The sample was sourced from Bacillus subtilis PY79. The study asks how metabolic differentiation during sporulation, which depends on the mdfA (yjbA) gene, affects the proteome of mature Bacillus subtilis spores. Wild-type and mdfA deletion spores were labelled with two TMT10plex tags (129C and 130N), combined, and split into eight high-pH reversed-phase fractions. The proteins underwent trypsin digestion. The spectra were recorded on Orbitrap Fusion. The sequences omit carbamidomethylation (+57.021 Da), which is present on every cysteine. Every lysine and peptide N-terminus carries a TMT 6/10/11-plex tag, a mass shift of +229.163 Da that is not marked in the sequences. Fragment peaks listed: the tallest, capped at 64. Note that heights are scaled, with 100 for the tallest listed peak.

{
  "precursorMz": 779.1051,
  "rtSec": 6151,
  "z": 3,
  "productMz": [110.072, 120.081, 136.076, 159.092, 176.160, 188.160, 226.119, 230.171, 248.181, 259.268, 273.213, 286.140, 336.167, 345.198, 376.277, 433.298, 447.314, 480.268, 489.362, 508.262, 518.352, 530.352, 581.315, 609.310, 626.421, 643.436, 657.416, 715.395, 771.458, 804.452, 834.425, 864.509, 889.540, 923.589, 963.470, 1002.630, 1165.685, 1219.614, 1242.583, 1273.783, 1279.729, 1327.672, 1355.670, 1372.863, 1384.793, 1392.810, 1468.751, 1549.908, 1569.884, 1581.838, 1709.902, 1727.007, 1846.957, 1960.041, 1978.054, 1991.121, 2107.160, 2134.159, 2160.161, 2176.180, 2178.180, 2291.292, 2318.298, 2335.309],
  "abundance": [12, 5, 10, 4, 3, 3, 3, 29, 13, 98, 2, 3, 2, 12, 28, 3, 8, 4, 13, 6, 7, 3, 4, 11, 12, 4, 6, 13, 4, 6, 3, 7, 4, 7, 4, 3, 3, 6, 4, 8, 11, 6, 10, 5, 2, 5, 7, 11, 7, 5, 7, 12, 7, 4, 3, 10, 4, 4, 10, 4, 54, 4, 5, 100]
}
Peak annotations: no assignments
Rank 1: no peptide assigned
Neutral mass: 2334.293 Da